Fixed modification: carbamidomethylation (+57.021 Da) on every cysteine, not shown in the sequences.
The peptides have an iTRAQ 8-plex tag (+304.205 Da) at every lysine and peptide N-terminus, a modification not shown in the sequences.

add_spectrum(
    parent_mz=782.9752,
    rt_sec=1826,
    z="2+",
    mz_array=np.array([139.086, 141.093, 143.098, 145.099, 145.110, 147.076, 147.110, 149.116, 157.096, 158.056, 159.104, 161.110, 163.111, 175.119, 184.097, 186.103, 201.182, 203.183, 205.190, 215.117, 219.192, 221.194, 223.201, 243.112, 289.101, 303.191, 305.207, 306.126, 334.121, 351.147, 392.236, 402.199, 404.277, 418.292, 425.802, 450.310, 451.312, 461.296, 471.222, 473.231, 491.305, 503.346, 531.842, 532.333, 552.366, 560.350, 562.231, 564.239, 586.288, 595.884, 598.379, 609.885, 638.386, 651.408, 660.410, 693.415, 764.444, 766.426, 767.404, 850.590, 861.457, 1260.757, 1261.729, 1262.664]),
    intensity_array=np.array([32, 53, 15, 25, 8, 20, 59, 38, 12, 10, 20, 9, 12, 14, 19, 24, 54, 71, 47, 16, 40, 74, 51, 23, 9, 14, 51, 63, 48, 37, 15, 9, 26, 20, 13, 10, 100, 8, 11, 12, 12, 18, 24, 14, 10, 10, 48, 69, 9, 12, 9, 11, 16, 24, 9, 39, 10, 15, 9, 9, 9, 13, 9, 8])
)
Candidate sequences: {"VVIANPDTK": "90%"}
Elemental formula: C56[13C]14H121N17[15N]2O20 | Precursor error: -5.6 ppm | Share of listed intensity explained: 11% | Bonds covered: 5 of 8 | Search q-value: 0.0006 | Protein's organism: Penaeus vannamei
Peak assignments:
m/z 404.277: b1
m/z 451.312: y1
m/z 503.346: b2
m/z 552.366: y2
m/z 764.444: y4
m/z 861.457: y5-NH3

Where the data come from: Sample organism: Penaeus vannamei. Experimental condition: material: hepatopancreas; treatment: white spot syndrome virus infection; time: 12 h post infection. The enzyme used for digestion was trypsin. Data were collected on Q Exactive HF.